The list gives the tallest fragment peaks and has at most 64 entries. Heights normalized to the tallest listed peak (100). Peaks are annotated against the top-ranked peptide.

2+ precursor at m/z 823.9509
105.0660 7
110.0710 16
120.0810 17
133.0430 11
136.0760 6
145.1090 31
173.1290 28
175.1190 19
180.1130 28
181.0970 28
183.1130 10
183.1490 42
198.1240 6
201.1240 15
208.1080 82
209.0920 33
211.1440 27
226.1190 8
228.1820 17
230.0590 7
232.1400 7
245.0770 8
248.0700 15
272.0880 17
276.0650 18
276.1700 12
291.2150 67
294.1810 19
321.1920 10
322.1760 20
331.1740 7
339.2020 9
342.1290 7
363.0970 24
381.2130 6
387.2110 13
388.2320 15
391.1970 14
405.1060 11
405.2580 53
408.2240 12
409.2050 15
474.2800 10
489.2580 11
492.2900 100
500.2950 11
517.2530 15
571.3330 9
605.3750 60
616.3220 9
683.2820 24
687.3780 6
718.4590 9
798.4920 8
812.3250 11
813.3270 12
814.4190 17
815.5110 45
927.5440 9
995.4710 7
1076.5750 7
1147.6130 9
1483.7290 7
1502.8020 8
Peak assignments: y1 +R = 175.1190; y2 +G = 232.1400; y6 = 687.3780; y9 +FIE = 1076.5750; y10 +A = 1147.6130; b3 +(itraq4)-NAG = 387.2110; b4 +L = 500.2950; b5 +A = 571.3330; imm F = 120.0810; intact tag = 145.1090
Best match: (itraq4)-NAGLAFIELVNEGR, probability 90%
Precursor mass error: -2.2 ppm
Explained intensity: 11%
Cleavages seen: 6 of 13
Order taken from the database: N1-G3, F6-E8, L9-E12

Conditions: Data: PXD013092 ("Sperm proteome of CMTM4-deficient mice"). Sample from Mus musculus. Experimental condition: material: sperm; itraq mix: Cmtm4 knockout and wild type. Protease: trypsin. Instrument for these spectra: Q Exactive.